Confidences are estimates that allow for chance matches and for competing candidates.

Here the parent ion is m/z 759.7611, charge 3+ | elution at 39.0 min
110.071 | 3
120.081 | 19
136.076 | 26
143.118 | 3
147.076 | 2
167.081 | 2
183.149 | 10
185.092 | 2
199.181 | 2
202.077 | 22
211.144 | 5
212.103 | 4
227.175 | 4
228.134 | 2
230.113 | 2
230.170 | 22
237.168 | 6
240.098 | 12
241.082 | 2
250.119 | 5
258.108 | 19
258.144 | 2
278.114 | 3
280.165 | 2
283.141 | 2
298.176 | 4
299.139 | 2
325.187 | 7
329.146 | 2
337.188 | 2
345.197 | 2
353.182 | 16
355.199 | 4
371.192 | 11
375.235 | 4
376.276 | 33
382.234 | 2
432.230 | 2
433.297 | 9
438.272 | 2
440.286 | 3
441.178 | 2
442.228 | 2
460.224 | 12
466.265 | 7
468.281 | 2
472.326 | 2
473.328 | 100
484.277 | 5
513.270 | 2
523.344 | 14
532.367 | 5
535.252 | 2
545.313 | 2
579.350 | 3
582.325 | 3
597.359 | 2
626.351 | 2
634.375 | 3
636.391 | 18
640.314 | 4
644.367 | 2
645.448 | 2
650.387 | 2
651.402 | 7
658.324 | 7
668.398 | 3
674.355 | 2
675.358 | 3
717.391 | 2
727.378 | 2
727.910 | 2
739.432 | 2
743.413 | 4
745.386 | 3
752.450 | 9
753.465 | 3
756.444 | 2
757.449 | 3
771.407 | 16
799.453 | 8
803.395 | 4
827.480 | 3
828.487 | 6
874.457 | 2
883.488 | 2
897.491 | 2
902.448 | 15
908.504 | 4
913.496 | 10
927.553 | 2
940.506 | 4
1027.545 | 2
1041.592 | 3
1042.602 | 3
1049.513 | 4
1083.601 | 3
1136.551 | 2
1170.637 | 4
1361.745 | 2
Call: EQILLAAGTPISGINYYPK[+229.1629]
Certainty: 99%
Monoisotopic mass: 2276.2619 Da; Explained intensity: 57%
Matched peaks:
immonium Y	136.08
internal PI-CO	183.15
internal IL-CO	199.18
internal PI	211.14
internal IL	227.18
internal IN	228.13
a2	230.11
tag ion	230.17
y2(2+)	237.17
b2-H2O	240.10
b2-NH3	241.08
internal NY-CO	250.12
b2	258.11
internal ISG	258.14
internal NY	278.11
internal PIS-H2O	280.17
internal PIS	298.18
b3-H2O	353.18
internal PISG	355.20
b3	371.19
y1	376.28
internal NYY	441.18
b4-H2O	466.27
internal PISGI	468.28
y2	473.33
b4	484.28
b5-H2O	579.35
internal PISGIN	582.33
b5	597.36
y3	636.39
b6-H2O	650.39
b6	668.40
b7	739.43
y4	799.45
y5	913.50
y7	1083.60
y8	1170.64

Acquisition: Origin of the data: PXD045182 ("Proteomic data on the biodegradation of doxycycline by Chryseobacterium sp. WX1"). The analysed material came from Chryseobacterium sp. P567. The sample: strain: WX1; material: cells; time: 24 h; medium: doxycycline degradation medium. The proteins underwent trypsin digestion. Acquisition details: instrument Orbitrap Exploris 480, fragmentation HCD.